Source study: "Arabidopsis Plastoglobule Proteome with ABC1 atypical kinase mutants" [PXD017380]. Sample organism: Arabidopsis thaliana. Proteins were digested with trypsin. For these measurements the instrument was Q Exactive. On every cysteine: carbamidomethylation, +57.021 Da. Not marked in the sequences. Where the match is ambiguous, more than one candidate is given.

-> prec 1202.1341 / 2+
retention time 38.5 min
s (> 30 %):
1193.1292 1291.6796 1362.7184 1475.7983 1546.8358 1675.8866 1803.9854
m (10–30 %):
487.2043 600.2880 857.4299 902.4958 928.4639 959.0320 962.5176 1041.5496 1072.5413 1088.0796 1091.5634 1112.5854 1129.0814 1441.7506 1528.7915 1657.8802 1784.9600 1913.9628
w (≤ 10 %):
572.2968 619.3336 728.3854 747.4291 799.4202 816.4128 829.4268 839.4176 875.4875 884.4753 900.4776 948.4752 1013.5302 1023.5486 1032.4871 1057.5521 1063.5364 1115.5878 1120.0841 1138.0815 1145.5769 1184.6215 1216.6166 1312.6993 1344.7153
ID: VEEELKEALASLESQKEETIK
Probability: 0.99
Runners-up: none
Modified residues: none
Elemental formula: C103H175N25O40
Cleavages seen: 17 of 20
Measured neutral mass: 2402.254 Da
Stretches of unproven order: V1-E2, S11-L12, E18-T19
Peak identities: [(487.20, "b4"), (572.30, "a5"), (600.29, "b5"), (619.33, "y5"), (728.39, "b6"), (747.43, "y6"), (829.43, "y15-H2O(2+)"), (839.42, "b7-H2O"), (857.43, "b7"), (875.49, "y7"), (900.48, "a8"), (902.50, "y16(2+)"), (928.46, "b8"), (948.48, "b17-H2O(2+)"), (959.03, "y17(2+)"), (962.52, "y8"), (1023.55, "y18(2+)"), (1041.55, "b9"), (1063.54, "b19-H2O(2+)"), (1072.54, "b19(2+)"), (1088.08, "y19(2+)"), (1091.56, "y9"), (1112.59, "b10"), (1120.08, "b20-H2O(2+)"), (1129.08, "b20(2+)"), (1193.13, "precursor-H2O(2+)"), (1291.68, "y11"), (1312.70, "b12"), (1344.72, "y12-H2O"), (1362.72, "y12"), (1441.75, "b13"), (1475.80, "y13"), (1528.79, "b14"), (1546.84, "y14"), (1657.88, "y15-H2O"), (1675.89, "y15"), (1784.96, "b16"), (1803.99, "y16"), (1913.96, "b17")]